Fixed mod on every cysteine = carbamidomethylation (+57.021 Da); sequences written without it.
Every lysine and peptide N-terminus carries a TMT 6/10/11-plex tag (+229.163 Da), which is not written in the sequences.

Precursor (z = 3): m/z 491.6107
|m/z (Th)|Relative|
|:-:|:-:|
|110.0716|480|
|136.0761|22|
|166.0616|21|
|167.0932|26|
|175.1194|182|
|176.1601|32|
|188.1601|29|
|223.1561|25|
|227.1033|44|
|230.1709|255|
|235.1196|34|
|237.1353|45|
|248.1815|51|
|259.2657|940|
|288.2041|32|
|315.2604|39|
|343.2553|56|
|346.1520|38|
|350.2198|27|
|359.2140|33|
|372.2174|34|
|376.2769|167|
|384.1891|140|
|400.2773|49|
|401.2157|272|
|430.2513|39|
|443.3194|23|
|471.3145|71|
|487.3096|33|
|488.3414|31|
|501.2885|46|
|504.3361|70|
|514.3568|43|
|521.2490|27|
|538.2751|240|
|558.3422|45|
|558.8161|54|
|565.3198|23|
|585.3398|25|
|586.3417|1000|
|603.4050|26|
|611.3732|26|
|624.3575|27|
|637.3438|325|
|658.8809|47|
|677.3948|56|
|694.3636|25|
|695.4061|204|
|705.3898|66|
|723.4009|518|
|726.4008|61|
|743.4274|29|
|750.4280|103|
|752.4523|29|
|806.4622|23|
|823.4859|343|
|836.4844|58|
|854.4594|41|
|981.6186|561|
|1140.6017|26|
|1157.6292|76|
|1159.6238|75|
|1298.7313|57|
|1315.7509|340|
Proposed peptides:
1. IGADHIVHPER 99%
PTMs: only the fixed ones | Calculated mass: 1471.8099 Da | Mass error: +0.3 ppm | Matched intensity: 54% | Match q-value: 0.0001 | Source protein: Ktr system potassium uptake protein C (ktrC, P39760) | Protein's organism: Bacillus subtilis
Fragment assignments: 175.1194 [y(1)]; 401.2157 [y(3)]; 538.2751 [y(4)]; 637.3438 [y(5)]; 750.4280 [y(6)]; 343.2553 [b(1)]; 400.2773 [b(2)]; 471.3145 [b(3)]; 586.3417 [b(4)]; 723.4009 [b(5)]; 836.4844 [b(6)]; 585.3398 [b(9)^2]; 384.1891 [y(3)-17]; 521.2490 [y(4)-17]; 705.3898 [b(5)-18]; 315.2604 [a(1)]; 443.3194 [a(3)]; 695.4061 [a(5)]; 227.1033 [int. PE]; 235.1196 [int. HP]; 237.1353 [int. VH]; 350.2198 [int. HIV]; 110.0716 [imm(H)]; 230.1709 [intact tag]

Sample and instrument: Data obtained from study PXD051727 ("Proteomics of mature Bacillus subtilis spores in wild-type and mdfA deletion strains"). Organism: Bacillus subtilis PY79. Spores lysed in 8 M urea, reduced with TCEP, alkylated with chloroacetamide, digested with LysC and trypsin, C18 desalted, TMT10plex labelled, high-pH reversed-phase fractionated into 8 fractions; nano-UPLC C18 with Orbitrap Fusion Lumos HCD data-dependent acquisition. Conditions of this sample: strain: PY79; material: mature spores; extract: high pH reversed-phase peptide fraction; fraction: 3. Protein cleavage by trypsin.